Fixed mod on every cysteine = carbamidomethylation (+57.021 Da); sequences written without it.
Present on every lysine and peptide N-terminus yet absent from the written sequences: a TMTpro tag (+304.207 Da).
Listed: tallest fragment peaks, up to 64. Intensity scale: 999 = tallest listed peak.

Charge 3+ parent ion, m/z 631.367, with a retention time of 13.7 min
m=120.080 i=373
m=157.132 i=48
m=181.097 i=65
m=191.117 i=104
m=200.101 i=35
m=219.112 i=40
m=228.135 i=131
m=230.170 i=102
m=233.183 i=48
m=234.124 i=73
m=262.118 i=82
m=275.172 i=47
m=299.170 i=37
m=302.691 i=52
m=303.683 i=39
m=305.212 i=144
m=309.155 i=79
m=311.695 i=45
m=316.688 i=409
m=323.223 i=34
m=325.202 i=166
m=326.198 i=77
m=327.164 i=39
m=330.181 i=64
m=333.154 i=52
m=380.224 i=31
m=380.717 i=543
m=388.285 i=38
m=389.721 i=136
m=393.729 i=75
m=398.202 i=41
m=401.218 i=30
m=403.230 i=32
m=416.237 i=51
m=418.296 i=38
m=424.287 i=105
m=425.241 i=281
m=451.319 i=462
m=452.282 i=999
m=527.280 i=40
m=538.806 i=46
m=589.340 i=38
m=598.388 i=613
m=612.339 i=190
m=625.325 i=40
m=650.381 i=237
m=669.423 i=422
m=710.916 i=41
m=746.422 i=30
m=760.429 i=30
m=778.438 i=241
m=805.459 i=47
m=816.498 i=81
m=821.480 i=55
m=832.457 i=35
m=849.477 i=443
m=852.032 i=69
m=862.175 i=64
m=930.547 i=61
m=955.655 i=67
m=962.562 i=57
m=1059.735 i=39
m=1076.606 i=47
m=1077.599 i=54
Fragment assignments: b1 (452.282); y2 (598.388); y1 (451.319); b5 (849.477); y3 (669.423); F immonium (120.080); b4 (778.438); b3 (650.381); whole tag (305.212); LN internal (228.135); a1 (424.287); FA-CO internal (191.117); NF internal (262.118); y4 (816.498); PTQ-H2O internal (309.155); NF-CO internal (234.124); b6 (962.562); a5 (821.480); NFA internal (333.154); b7 (1076.606); PTQA internal (398.202); FA internal (219.112); PTQALN internal (625.325); PTQ internal (327.164); ALN internal (299.170); QA internal (200.101); b5-NH3 (832.457); b4-H2O (760.429)
Best match: FPTQALNFAFK (99%)
Matched intensity: 61%
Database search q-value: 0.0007
Measured neutral mass: 1891.079 Da
Termini: one end was not made by the enzyme
Order not fixed by the main ion series: P2-T3

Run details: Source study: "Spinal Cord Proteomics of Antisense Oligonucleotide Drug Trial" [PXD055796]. The biological source of the sample is Homo sapiens. Recorded for this sample: run type: fraction series; material: spinal cord tissue; extract: high-pH reversed-phase peptide fraction; fraction: 49. The sample was digested using trypsin. Data were collected with HCD fragmentation on Orbitrap Astral.